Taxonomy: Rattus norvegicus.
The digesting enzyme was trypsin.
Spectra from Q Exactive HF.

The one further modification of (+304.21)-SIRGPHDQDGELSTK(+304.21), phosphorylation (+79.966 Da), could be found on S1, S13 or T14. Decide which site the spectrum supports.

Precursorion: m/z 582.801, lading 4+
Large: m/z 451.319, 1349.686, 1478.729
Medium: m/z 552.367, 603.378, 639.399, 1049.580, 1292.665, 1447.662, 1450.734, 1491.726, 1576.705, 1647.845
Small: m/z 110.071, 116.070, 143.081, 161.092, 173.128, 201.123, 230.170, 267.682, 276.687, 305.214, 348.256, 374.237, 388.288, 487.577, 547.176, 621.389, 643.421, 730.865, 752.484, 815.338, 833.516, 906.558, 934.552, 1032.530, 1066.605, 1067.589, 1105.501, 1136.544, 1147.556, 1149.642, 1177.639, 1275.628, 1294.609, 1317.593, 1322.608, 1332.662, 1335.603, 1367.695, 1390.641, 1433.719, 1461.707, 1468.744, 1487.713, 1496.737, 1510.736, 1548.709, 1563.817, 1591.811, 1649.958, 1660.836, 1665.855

The site is S1, that is, (+304.21)-S(+79.97)IRGPHDQDGELSTK(+304.21). It is S1, and not S13, that fits y3 at 639.399, b10 at 1447.662 and b11 at 1576.705. The signal assigned to y2 at 552.367, y3 at 639.399 and b11 at 1576.705 is compatible with S1 and not with T14.

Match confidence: confident
Fragment matches: 110.071 (Imm-H), 173.128 (internal LS-CO), 201.123 (internal LS), 267.682 (y2-H2O++), 276.687 (y2++), 305.214 (whole tag), 451.319 (y1), 552.367 (y2), 621.389 (y3-H2O), 639.399 (y3), 643.421 (b3-H3PO4), 752.484 (y4), 934.552 (b6-H3PO4), 1032.530 (b6), 1049.580 (b7-H3PO4), 1147.556 (b7), 1177.639 (b8-H3PO4), 1292.665 (b9-H3PO4), 1349.686 (b10-H3PO4), 1390.641 (b9), 1433.719 (y10), 1447.662 (b10), 1478.729 (b11-H3PO4), 1548.709 (a11), 1576.705 (b11), 1591.811 (b12-H3PO4)